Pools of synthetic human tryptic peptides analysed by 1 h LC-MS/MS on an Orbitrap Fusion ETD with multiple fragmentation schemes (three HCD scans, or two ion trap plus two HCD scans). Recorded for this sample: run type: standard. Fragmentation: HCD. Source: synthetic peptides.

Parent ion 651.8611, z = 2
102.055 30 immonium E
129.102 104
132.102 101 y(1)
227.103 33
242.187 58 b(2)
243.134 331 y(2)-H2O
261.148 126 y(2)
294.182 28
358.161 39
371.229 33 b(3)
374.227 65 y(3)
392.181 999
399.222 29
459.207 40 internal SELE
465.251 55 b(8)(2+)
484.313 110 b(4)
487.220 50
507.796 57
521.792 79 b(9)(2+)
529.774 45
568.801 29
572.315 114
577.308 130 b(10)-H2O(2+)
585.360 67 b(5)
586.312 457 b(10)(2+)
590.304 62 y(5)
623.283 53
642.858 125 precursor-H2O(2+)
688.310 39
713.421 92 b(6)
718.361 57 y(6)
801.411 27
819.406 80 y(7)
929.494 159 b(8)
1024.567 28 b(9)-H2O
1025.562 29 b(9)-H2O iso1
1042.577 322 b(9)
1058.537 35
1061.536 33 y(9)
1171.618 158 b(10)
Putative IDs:
* IKELTQSELEL [confident, 99%]
PTMs: none
Chemical formula: C57H99N13O21
Calculated monoisotopic mass: 1301.7078 Da
Bonds covered: 8 of 10
Observed mass: 1301.708 Da
Order not shown by the fragments: I1-K2, S7-E8